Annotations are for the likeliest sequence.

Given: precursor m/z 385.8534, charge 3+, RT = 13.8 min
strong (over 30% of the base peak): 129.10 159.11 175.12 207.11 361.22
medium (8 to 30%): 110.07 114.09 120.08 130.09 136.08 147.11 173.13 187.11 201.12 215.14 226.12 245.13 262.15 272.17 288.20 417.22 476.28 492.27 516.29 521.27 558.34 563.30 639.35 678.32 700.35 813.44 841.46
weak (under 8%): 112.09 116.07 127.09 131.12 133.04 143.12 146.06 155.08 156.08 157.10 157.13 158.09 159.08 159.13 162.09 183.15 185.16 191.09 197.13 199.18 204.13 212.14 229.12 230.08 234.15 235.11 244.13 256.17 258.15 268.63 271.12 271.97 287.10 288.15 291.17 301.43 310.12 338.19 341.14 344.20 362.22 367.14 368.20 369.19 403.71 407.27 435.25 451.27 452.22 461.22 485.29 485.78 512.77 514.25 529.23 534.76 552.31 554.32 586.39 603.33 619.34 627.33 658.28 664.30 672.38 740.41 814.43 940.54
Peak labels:
  207.11 a2
  361.22 y3
  175.12 y1
  678.32 y6
  120.08 immonium F
  262.15 y2
  563.30 y5
  492.27 y4
  245.13 y2-NH3
  158.09 y1-NH3
  235.11 b2
  664.30 b6
  461.22 y8²⁺
  452.22 y8-H2O²⁺
  403.71 y7²⁺
  534.76 y9²⁺
  344.20 y3-NH3
  112.09 immonium R-NH3
Interpretation: SFDKDAMVSR (prob. 99%)
PTMs: none | Formula: C48H78N14O17S | Mass error: -0.6 ppm | Share of listed intensity explained: 29% | Bonds covered: 9 of 9 | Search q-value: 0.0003 | Source protein: Transaldolase (taldo1, Q6P6Y0) | Location: 112-121 | Species: Danio rerio | Peptide ends: one end was not made by the enzyme | Order taken from the database: none

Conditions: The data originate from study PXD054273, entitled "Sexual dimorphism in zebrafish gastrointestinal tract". Organism: Danio rerio. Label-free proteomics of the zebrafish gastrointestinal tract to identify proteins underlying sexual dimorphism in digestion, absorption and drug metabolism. Sample conditions: material: gastrointestinal tract. Digest: trypsin. Instrument: Q Exactive HF, HCD.